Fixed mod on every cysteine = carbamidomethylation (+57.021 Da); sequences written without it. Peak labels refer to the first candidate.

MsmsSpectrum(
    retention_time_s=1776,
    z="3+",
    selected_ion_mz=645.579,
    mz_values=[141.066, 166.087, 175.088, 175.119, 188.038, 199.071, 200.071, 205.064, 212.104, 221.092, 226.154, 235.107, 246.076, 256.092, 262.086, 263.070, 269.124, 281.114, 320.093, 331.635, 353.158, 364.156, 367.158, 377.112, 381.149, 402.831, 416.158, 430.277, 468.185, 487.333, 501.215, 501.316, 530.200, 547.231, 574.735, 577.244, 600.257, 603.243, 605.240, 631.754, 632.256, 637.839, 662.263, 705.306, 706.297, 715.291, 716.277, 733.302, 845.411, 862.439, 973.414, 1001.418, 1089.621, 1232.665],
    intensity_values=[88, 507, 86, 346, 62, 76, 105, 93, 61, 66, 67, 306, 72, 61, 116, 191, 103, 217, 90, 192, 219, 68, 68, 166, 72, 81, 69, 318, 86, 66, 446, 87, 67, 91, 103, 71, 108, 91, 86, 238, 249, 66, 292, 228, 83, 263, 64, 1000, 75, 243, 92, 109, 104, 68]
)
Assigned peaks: 166.09: y1 +F, 281.11: y2 +D, 381.15: b4, 468.19: b5 +S, 605.24: b6 +H, 662.26: b7 +G, 331.64: b7(2+), 733.30: b8 +A, 367.16: b8(2+), 1001.42: b12, 501.22: b12(2+), 574.74: b13(2+) +M[Oxidation], 603.24: b14(2+) +G, 631.75: b15(2+) +G, 715.29: b8-H2O, 353.16: a4, 705.31: a8, 205.06: int(GM[Oxidation]), 212.10: int(PGG), 262.09: int(GGM[Oxidation]), 269.12: int(PGGG), 416.16: int(PGGGM[Oxidation]), 632.26: b15(2+) isotope
Best candidate: DAGHSHGAPGGGM[Oxidation]GGM[Oxidation]GGMDF
Certainty: 60%
Competing matches: DAGHSHGAPGGGM[Oxidation]GGMGGM[Oxidation]DF 40%
Same sequence; the site is what is uncertain.
Measured neutral mass: 1933.715 Da

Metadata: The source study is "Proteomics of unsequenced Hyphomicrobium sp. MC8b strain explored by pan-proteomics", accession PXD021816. The biological source of the sample is Hyphomicrobium sp. MC8b. Sample details: strain: MC8b; material: cells; medium: mineral minimal medium; time: exponential phase; genome: PRJEB40967. The digest was prepared with trypsin. Data were collected on Q Exactive HF.